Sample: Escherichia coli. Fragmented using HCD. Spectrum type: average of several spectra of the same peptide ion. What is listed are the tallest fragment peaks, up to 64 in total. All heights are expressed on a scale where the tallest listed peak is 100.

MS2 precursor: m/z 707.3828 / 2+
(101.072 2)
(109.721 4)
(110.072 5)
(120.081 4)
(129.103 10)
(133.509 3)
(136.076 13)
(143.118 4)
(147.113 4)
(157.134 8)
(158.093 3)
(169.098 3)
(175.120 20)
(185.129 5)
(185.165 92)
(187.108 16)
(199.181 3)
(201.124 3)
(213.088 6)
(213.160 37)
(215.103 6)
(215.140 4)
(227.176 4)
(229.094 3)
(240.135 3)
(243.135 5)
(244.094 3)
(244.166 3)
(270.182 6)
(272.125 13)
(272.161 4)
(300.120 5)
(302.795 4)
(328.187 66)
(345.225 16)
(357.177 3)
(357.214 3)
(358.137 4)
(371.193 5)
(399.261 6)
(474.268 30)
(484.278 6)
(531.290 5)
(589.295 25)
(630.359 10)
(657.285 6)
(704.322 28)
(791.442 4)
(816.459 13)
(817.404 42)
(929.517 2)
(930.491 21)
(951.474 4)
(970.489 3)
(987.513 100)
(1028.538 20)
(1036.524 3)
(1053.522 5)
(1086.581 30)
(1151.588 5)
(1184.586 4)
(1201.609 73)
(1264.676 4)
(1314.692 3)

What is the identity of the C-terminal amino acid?
R = arginine.

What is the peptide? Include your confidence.
VIDVGLLDDEGIR
Match probability: 99%

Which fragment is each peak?
  158.093 y1-NH3
  175.120 y1
  185.165 a2
  187.108 int. DV-CO
  199.181 int. LL-CO
  213.160 b2
  215.103 int. DV
  227.176 int. LL
  270.182 int. VGL
  272.125 int. DVG
  328.187 b3
  345.225 y3
  474.268 y4
  484.278 b5
  589.295 y5
  704.322 y6
  817.404 y7
  930.491 y8
  970.489 y9-NH3
  987.513 y9
  1086.581 y10
  1184.586 y11-NH3
  1201.609 y11
  1314.692 y12